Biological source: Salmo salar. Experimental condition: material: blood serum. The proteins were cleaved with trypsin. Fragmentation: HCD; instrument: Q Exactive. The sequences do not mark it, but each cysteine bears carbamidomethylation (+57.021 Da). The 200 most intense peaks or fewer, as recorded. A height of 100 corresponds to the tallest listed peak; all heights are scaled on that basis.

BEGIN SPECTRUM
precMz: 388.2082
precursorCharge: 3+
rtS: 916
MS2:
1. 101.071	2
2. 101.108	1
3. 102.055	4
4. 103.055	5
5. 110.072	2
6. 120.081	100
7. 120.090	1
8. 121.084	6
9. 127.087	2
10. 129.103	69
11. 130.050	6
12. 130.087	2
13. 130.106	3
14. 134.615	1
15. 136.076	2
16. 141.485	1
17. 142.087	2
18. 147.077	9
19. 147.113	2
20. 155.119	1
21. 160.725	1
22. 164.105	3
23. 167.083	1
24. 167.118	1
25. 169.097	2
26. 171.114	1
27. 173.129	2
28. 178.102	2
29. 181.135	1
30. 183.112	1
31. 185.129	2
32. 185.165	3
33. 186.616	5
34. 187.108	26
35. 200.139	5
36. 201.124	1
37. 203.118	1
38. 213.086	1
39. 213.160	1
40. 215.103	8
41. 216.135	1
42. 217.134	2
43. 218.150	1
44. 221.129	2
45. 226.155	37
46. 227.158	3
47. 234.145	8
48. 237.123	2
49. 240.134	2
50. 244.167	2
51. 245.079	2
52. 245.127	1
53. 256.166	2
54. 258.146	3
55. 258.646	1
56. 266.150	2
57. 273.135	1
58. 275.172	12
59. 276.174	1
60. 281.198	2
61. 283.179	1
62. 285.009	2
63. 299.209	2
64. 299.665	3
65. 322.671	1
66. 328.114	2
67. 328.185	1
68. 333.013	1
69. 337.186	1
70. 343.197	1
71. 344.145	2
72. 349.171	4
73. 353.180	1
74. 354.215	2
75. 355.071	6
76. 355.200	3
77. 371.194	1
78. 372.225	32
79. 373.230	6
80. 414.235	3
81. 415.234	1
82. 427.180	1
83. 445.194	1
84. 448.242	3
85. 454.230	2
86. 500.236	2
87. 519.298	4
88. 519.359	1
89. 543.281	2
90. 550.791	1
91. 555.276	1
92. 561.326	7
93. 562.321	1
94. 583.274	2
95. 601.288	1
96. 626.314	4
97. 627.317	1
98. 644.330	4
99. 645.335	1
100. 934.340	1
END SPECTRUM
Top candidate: AKVDETFPKQ
Reliability: secure
Calculated mass: 1161.6030 Da
Precursor mass error: -0.2 ppm
Explained intensity: 62%
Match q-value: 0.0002
Order not shown by the fragments: A1-K2
Fragment ions:
101.071 Q immonium
101.108 K immonium
102.055 E immonium
120.081 F immonium
121.084 F immonium isotope
130.050 y1-NH3
147.077 y1
178.102 y3-NH3²⁺
183.112 b2-NH3
186.616 y3²⁺
187.108 int VD-CO
200.139 b2
215.103 int VD
217.134 int FP-CO
226.155 int PK
227.158 int PK isotope
245.079 int DE
245.127 int FP
258.146 y2-NH3
275.172 y2
276.174 y2 isotope
281.198 b3-H2O
299.209 b3
322.671 b6²⁺
343.197 int KVD
344.145 int VDE
354.215 y3-H2O
355.200 y3-NH3
372.225 y3
373.230 y3 isotope
414.235 b4
445.194 int VDET
519.298 y4
543.281 b5
626.314 b6-H2O
627.317 b6-H2O isotope
644.330 b6
645.335 b6 isotope